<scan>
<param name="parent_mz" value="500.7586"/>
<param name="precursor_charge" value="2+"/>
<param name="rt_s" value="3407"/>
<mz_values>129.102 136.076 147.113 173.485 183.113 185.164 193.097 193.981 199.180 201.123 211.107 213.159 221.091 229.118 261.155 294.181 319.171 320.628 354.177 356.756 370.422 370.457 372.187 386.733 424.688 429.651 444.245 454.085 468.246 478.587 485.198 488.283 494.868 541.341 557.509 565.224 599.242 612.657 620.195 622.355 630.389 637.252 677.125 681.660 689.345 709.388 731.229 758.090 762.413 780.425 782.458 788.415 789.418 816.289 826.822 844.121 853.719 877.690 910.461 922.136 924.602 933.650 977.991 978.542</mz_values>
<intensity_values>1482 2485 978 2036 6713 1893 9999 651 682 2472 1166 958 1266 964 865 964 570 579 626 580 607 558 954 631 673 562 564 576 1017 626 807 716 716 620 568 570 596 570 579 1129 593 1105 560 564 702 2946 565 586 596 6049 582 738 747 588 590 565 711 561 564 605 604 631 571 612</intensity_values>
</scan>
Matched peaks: y1+ 147.113, y2+ 294.181, y5+ 622.355, y6+ 709.388, y7+ 780.425, b2+ 221.091, y1-H2O+ 129.102, y7-H2O+ 762.413, a2+ 193.097, imm(Y) 136.076
Interpretation: GYASSQIFK (99%)
Elemental formula: C46H69N11O14; Precursor mass error: +0.1 ppm; Bonds covered: 5 of 8; From protein: Vesicle-fusing ATPase (CHLRE_10g461250v5, A8I175); Organism: Chlamydomonas reinhardtii; Measured neutral mass: 999.503 Da; Order not shown by the fragments: G1-Y2, S5-I7

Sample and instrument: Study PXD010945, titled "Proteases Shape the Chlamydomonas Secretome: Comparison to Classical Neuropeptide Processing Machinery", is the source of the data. In terms of species, the sample is from Chlamydomonas reinhardtii. Conditions of this sample: material: soluble secretome of mating gametes; extract: SDS-PAGE gel slice, tryptic digest. Protease used: trypsin. Tandem mass spectra were obtained on Orbitrap Fusion.